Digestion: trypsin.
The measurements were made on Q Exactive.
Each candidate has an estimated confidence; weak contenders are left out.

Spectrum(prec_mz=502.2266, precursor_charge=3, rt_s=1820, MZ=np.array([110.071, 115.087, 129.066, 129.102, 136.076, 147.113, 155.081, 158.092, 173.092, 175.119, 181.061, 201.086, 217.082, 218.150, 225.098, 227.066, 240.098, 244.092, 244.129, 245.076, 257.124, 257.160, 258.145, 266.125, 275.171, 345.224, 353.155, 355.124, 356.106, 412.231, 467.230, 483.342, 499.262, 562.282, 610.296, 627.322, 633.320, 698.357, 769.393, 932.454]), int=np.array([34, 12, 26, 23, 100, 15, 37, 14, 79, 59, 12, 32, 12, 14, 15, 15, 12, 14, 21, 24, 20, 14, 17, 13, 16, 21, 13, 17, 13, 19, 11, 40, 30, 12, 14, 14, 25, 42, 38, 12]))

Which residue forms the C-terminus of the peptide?
Lysine, i.e. K.

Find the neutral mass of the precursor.
1503.658 Da, i.e. (m/z − 1.00728) × 3.

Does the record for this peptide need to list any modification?
No, there is none to report.

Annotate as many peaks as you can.
imm Y 136.076
a(2)+ 173.092
y(6)+ 698.357
y(7)+ 769.393
imm H 110.071
b(2)+ 201.086
y(4)+ 499.262
internal DE 245.076
y(1)-H2O+ 129.102
y(3)+ 412.231
y(2)-NH3+ 258.145
y(2)+ 275.171
y(1)+ 147.113
internal SH 225.098
internal DE-H2O 227.066
y(2)-H2O+ 257.160
internal QD 244.092
y(5)+ 627.322
y(5)-NH3+ 610.296
internal QSH 353.155
internal HQ 266.125
y(8)+ 932.454
internal DE-CO 217.082

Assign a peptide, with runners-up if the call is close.
AEQDEYAAQSHQK - very strong, 99%

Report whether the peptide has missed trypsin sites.
There are none.

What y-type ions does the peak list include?
y1, y2, y3, y4, y5, y6, y7 and y8.

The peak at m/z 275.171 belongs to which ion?
At m/z 275.171 the ion is y(2)+, which denotes the last 2 residues (QK), charge 1+.

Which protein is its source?
Probable acetyl-CoA acetyltransferase (MSMEG_4920, A0R1Y7), residues 169 to 181.